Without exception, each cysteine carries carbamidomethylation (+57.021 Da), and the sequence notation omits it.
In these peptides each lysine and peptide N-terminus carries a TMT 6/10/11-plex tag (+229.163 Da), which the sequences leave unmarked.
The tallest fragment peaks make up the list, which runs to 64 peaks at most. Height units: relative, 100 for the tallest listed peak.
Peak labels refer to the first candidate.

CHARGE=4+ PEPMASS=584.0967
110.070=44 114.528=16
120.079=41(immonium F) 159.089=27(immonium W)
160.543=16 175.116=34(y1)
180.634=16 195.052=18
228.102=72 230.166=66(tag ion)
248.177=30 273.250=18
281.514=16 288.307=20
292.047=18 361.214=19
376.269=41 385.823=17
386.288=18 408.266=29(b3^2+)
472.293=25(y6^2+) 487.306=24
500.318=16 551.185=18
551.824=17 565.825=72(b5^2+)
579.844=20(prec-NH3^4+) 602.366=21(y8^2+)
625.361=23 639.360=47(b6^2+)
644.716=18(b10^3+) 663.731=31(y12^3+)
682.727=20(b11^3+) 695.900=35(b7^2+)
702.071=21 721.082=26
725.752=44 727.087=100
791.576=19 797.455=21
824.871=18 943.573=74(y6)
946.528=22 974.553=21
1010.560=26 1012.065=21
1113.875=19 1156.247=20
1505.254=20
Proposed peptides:
1. DIKWEFIPSKNLR (confident)
PTMs: only the fixed ones; Molecular formula: C101[13C]12H180N23[15N]3O26; Theoretical neutral mass: 2332.3876 Da; Mass error: -12.8 ppm; Matched intensity: 39%; Source protein: V-type proton ATPase catalytic subunit A (Atp6v1a, P50516); Organism: Mus musculus; Neutral mass: 2332.358 Da

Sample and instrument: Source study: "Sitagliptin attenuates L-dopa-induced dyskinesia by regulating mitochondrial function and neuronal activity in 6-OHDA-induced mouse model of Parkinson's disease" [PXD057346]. The material is from Mus musculus. The sample: run type: fraction series; material: striatum; mixed conditions: vehicle + L-dopa and sitagliptin + L-dopa; fraction: fraction 03. The protein sample was treated with trypsin for digestion. The mass spectrometer used was Orbitrap Exploris 240, with HCD as the fragmentation method.